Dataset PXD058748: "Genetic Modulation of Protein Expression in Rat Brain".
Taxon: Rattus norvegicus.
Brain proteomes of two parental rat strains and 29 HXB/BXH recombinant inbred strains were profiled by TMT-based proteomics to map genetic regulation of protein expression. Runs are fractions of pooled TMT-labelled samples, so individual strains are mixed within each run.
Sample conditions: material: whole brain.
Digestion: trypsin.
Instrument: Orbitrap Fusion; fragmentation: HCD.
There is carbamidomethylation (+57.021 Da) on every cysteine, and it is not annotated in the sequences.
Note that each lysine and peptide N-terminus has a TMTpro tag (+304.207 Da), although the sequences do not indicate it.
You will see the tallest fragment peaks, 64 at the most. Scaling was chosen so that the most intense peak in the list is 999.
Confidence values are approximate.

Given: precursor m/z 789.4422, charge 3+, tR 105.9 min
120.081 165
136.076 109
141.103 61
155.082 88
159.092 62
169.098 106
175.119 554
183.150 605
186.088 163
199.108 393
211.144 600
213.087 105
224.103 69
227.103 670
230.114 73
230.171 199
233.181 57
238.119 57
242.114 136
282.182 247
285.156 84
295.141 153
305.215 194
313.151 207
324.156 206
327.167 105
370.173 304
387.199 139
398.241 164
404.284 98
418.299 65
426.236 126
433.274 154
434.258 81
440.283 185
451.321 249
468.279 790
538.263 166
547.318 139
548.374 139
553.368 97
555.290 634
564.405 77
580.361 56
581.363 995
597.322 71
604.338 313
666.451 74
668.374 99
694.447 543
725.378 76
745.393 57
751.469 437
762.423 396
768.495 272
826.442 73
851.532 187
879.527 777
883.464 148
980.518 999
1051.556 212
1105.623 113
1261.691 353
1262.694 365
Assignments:
136.076: immonium Y
141.103: int(AP-28)
155.082: int(PG)
169.098: int(AP)
175.119: y1
183.150: int(PL-28)
186.088: int(GQ)
199.108: int(PE-28)
211.144: int(PL)
213.087: int(PD)
224.103: int(PGS-18)
227.103: int(PE)
242.114: int(PGS)
282.182: int(PLA)
305.215: intact tag
313.151: int(APGS)
324.156: int(PEP)
370.173: y3-17
387.199: y3
426.236: int(PGSAL)
440.283: a1
468.279: b1
538.263: y5-17
553.368: a2
555.290: y5
581.363: b2
666.451: a3
668.374: y6
694.447: b3
751.469: b4
826.442: y8
851.532: a5
879.527: b5
883.464: y9
980.518: y10
1051.556: y11
1105.623: b7
1261.691: y13
1262.694: y13 13C
Peptide candidates: {"YLLGQPEPLAPGSALPAPDR": "confident, 99%"}
Precursor mass error: +3.4 ppm
Intensity explained: 79%
Bond coverage: 14 of 19
Protein: E3 ubiquitin-protein ligase RNF123 (Rnf123, D3ZXK7)
Protein positions: 1192-1211
Organism: Rattus norvegicus
Measured neutral mass: 2365.305 Da